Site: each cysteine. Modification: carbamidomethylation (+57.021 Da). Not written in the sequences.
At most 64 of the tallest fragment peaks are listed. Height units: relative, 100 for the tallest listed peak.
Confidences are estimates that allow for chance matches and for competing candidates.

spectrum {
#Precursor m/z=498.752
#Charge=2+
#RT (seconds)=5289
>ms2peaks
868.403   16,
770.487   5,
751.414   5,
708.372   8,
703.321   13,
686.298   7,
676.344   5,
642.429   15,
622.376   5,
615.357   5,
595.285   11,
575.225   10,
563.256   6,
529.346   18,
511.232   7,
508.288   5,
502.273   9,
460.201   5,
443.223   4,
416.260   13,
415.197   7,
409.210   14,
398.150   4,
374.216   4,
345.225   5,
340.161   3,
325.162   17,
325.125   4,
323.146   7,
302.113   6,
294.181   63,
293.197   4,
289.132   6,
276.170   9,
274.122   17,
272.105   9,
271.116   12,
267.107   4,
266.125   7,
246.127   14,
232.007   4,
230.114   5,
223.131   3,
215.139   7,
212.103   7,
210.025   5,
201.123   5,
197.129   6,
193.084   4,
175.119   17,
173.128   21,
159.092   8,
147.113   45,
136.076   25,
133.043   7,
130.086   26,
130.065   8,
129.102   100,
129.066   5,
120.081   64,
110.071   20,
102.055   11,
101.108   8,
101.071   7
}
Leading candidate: KCLWDFK, probability 99%
Theoretical neutral mass: 995.4899 Da | Matched intensity: 54% | Bonds covered: 6 of 6 | Protein's organism: Homo sapiens | Order not fixed by the main ion series: none
Peaks accounted for: 101.108 a(1), 120.081 immonium F, 129.102 y(1)-18, 130.086 y(1)-17, 133.043 immonium C(cam), 147.113 y(1), 159.092 immonium W, 272.105 b(2)-17, 276.170 y(2)-18, 289.132 b(2), 294.181 y(2), 409.210 y(3), 415.197 int. LWD, 460.201 int. CLW, 575.225 int. CLWD, 595.285 y(4), 686.298 b(5)-17, 703.321 b(5), 708.372 y(5), 868.403 y(6)

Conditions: Organism of origin: Homo sapiens. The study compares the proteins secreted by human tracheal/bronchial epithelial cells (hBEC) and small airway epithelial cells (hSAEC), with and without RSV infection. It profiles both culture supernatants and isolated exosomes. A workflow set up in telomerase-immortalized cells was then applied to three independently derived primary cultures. Digested with trypsin. Precursor fragmentation: HCD.